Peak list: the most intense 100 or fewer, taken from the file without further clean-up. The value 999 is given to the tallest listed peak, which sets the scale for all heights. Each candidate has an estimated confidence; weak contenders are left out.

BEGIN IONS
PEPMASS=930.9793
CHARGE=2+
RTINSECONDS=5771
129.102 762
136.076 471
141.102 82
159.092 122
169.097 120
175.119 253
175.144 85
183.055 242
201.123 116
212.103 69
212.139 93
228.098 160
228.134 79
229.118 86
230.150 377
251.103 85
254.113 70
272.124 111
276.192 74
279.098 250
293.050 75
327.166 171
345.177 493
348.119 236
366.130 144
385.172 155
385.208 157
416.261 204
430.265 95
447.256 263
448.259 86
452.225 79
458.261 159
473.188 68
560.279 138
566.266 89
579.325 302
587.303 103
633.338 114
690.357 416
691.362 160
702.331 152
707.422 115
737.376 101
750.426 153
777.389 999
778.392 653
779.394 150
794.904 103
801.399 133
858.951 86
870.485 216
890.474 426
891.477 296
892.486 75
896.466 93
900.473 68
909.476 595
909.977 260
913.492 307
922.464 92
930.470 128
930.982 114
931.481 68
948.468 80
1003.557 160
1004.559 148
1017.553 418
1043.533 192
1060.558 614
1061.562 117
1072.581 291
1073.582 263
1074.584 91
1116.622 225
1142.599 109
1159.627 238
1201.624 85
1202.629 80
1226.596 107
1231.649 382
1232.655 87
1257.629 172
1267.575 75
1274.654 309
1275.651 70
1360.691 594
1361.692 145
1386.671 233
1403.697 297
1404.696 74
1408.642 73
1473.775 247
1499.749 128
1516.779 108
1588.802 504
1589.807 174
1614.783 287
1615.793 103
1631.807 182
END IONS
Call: TKDIEDVFYK[Carbamyl]YGAIR
Assignment confidence: fairly confident, 90%
Modifications: carbamylation on K10 | From protein: Serine/arginine-rich splicing factor 1 (SRSF1, Q07955) | Position in protein: 29-43 | Organism: Homo sapiens
Assigned peaks:
175.119 y1
416.261 y4
579.325 y5
750.426 y6
913.492 y7
1060.558 y8
1159.627 y9
1274.654 y10
1403.697 y11
1516.779 y12
1631.807 y13
230.150 b2
345.177 b3
458.261 b4
587.303 b5
702.331 b6
801.399 b7
948.468 b8
896.466 y7-17
1043.533 y8-17
1142.599 y9-17
1257.629 y10-17
1386.671 y11-17
1499.749 y12-17
1614.783 y13-17
212.139 b2-18
327.166 b3-18
430.265 a4
922.464 precursor-17(2+)
930.982 precursor(2+)
473.188 internal DIED
136.076 immonium Y
931.481 precursor(2+) M+1
1061.562 y8 M+1
1275.651 y10 M+1
1404.696 y11 M+1
1615.793 y13-17 M+1

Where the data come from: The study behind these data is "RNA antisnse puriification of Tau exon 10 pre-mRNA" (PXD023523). The sample is from Homo sapiens. Sample conditions: strain: SH-SY5Y; material: cells; genotype: stably expressing Tau minigene; treatment: GAPDH mRNA probe pull-down (control); extract: RNA antisense purification after UV crosslinking. Proteins were subjected to digestion with trypsin. Setup: Q Exactive HF, HCD.